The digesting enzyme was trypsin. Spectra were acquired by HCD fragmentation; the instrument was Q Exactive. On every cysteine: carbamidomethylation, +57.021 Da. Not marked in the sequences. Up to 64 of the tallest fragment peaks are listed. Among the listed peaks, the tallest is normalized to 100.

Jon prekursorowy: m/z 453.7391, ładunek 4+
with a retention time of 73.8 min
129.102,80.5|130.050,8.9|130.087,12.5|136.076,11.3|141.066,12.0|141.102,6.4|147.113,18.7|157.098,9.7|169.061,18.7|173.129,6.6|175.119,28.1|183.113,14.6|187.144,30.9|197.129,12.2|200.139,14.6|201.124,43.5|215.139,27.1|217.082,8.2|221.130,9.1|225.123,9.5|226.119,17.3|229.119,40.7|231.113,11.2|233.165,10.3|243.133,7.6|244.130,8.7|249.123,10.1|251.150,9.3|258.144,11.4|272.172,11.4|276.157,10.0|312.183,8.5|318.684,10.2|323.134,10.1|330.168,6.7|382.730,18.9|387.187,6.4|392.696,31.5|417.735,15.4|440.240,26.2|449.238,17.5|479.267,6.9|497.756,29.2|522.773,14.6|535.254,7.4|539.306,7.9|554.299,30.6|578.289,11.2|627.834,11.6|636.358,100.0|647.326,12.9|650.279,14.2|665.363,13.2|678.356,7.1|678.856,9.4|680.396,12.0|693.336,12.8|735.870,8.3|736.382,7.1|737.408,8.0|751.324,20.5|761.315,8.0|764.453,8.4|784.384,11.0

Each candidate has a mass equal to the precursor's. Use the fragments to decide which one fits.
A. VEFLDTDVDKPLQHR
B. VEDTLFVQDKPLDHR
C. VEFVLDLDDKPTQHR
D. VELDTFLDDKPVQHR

VELDTFLDDKPVQHR, option D. Matched b and y ions per candidate: 5 for A, 5 for B, 4 for C and 13 for D.

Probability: 0.99
Peaks accounted for: 175.119 is y1, 440.240 is y3, 539.306 is y4, 636.358 is y5, 318.684 is y5^2, 764.453 is y6, 382.730 is y6^2, 497.756 is y8^2, 554.299 is y9^2, 627.834 is y10^2, 678.356 is y11^2, 735.870 is y12^2, 229.119 is b2, 201.124 is a2, 449.238 is precursor-18^4, 330.168 is internal LDT, 678.856 is y11^2 13C